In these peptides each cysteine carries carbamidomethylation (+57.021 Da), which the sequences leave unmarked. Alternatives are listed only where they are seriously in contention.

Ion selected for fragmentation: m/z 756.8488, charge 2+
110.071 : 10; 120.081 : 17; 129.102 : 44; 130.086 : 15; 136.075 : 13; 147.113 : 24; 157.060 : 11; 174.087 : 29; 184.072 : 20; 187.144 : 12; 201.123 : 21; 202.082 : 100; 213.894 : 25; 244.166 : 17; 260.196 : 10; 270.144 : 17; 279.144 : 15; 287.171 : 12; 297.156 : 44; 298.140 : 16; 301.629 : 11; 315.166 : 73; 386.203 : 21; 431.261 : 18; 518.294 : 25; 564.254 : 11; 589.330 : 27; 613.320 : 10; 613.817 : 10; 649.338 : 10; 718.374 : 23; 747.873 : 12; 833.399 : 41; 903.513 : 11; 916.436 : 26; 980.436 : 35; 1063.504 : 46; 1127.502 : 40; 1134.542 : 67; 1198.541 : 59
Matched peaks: 147.11: y1 +K | 260.20: y2 +L | 431.26: y4 +GN | 518.29: y5 +S | 589.33: y6 +A | 718.37: y7 +E | 833.40: y8 +D | 980.44: y9 +M(+15.99) | 1127.50: y10 +F | 564.25: y10^2 | 1198.54: y11 +A | 202.08: b2 +NS | 315.17: b3 +I | 386.20: b4 +A | 129.10: y1-H2O | 130.09: y1-NH3 | 916.44: y9-CH4SO | 1063.50: y10-CH4SO | 1134.54: y11-CH4SO | 184.07: b2-H2O | 297.16: b3-H2O | 298.14: b3-NH3 | 174.09: a2 | 287.17: a3 | 201.12: internal SI | 120.08: immonium F
Putative peptide: NSIAFM(+15.99)DEASGNLK
Conf.: 90%
Modified residues: oxidation on M6
Cleavages seen: 11 of 13
Precursor neutral mass: 1511.683 Da
Residues the ladder does not order: N1-S2, G11-N12

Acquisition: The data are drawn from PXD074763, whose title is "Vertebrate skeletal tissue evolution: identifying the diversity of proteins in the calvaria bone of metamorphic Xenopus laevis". Biological source: Xenopus laevis. The sample: material: calvaria bone (frontoparietal); time: stage NF60 (metamorphic tadpole). Protein cleavage by trypsin. Which instrument and fragmentation? Q Exactive HF-X and HCD.